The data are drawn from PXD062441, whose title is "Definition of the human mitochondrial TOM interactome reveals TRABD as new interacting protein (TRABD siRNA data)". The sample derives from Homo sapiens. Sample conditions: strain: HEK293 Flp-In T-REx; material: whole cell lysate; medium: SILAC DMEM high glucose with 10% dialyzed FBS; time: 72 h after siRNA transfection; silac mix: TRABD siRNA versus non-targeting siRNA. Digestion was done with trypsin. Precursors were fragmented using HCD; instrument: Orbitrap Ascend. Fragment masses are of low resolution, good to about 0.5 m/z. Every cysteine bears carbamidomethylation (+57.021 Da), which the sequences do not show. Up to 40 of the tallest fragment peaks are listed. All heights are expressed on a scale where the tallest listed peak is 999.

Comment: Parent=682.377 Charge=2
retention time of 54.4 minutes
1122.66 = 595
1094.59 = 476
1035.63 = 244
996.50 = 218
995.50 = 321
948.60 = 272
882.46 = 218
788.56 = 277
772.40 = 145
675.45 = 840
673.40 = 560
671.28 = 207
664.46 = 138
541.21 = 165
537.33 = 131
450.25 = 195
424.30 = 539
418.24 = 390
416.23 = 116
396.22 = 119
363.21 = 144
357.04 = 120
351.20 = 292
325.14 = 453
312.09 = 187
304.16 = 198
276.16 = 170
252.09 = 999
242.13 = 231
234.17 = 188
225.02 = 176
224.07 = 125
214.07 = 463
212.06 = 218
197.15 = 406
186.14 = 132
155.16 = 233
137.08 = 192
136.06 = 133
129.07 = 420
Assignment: QLSSCLPNIVPK[Label:13C(6)15N(2)] (confidence 0.99)
Mods: a heavy SILAC label on K12
Elemental formula: C53[13C]6H102N14[15N]2O18S
Intensity explained: 62%
Backbone bonds with an ion: 8 of 11
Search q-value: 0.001
Species: Homo sapiens
Neutral mass: 1362.739 Da
Annotated peaks: 155.16 [y1 +K[Label:13C(6)15N(2)]], 252.09 [y2 +P], 351.20 [y3 +V], 675.45 [y6 +PNI], 788.56 [y7 +L], 948.60 [y8 +C], 1035.63 [y9 +S], 1122.66 [y10 +S], 242.13 [b2 +QL], 416.23 [b4 +SS], 137.08 [y1-H2O], 234.17 [y2-H2O], 224.07 [b2-H2O], 225.02 [b2-NH3], 312.09 [b3-NH3], 671.28 [b6-H2O], 882.46 [b8-H2O], 995.50 [b9-H2O], 1094.59 [b10-H2O], 214.07 [a2], 673.40 [p-H2O++]